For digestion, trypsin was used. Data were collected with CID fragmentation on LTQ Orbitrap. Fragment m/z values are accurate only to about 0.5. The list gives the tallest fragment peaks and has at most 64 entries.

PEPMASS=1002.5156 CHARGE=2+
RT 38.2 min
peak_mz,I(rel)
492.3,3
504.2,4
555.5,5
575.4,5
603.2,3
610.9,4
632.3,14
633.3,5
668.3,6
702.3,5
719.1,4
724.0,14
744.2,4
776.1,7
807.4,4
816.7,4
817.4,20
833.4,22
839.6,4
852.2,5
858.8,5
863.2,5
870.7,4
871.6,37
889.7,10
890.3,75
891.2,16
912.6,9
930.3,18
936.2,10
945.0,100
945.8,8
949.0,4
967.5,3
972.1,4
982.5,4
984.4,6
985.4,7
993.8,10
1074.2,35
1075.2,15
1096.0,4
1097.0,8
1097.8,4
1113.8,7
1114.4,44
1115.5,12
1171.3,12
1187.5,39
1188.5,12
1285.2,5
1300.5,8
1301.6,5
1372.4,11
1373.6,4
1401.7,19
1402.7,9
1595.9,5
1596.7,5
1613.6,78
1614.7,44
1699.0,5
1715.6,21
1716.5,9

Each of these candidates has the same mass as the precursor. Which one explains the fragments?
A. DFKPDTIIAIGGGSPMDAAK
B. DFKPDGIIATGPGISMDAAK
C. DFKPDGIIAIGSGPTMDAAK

A, sequence DFKPDTIIAIGGGSPMDAAK.

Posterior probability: 99%
Matched peaks:
| m/z | ion |
|---|---|
| 632.3 | y6 |
| 719.1 | y7 |
| 776.1 | y8 |
| 833.4 | y9 |
| 890.3 | y10 |
| 1074.2 | y12 |
| 1187.5 | y13 |
| 1300.5 | y14 |
| 1401.7 | y15 |
| 1613.6 | y17 |
| 807.4 | y17^2+ |
| 871.6 | y18^2+ |
| 945.0 | y19^2+ |
| 603.2 | b5 |
| 817.4 | b7 |
| 930.3 | b8 |
| 1114.4 | b10 |
| 1171.3 | b11 |
| 1372.4 | b14 |
| 1715.6 | b17 |
| 702.3 | y7-17 |
| 985.4 | y11-18 |
| 984.4 | b9-17 |
| 633.3 | y6 isotope |
| 891.2 | y10 isotope |
| 1075.2 | y12 isotope |
| 1115.5 | b10 isotope |
| 1188.5 | y13 isotope |
| 1301.6 | y14 isotope |
| 1373.6 | b14 isotope |
| 1402.7 | y15 isotope |
| 1614.7 | y17 isotope |
| 1716.5 | b17 isotope |